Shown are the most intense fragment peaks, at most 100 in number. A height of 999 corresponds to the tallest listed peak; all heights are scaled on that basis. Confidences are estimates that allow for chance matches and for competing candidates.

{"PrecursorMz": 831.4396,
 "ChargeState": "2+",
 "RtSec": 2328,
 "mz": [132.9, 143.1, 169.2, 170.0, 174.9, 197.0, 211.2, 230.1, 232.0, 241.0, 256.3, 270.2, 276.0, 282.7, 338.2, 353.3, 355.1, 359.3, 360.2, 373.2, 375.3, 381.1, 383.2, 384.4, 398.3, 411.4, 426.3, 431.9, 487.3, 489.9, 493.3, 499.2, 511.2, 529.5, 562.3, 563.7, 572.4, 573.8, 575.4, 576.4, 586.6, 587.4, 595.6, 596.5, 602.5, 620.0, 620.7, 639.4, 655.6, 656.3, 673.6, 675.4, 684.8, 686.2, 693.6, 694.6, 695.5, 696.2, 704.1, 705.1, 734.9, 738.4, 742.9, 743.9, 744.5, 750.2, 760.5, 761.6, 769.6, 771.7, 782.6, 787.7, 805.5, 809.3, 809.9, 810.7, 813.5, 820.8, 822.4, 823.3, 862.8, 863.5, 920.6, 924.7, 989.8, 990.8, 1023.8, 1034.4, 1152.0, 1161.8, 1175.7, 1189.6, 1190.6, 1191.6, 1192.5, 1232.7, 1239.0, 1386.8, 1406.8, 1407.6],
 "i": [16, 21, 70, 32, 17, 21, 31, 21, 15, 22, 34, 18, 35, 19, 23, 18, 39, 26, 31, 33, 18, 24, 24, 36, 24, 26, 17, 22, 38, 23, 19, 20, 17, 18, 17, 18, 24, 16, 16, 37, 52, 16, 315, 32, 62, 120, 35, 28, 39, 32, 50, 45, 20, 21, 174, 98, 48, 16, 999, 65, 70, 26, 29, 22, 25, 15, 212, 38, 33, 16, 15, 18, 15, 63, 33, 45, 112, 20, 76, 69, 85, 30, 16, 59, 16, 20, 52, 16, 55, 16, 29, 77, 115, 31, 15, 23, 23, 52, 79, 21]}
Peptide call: AALPASGAVNHADQLAR (confidence 99%)
Mods: none
Calculated monoisotopic mass: 1660.8645 Da
Precursor error: +0.1 ppm
Backbone bonds with an ion: 10 of 16
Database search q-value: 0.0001
Precursor neutral mass: 1660.865 Da
Residues the ladder does not order: P4-A5, S6-A8, L15-R17
Identified fragments:
b2 143.1
b3 256.3
y3 359.3
y5 602.5
y12^2 620.0
b8 639.4
y6 673.6
y14^2 704.1
y15^2 760.5
y7 810.7
y8 924.7
y9 1023.8
b13 1175.7
y14 1406.8
y14+i 1407.6

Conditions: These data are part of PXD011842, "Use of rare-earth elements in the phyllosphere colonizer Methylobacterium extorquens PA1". Origin (species): Methylorubrum extorquens PA1. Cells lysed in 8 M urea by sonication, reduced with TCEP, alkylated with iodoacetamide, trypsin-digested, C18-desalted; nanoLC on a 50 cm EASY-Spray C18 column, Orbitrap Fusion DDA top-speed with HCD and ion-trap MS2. Experimental condition: strain: PA1; material: bacterial cells. Proteins were proteolysed with trypsin. Note that the data were acquired on Orbitrap Fusion with HCD fragmentation. Fragment m/z values are accurate only to about 0.5.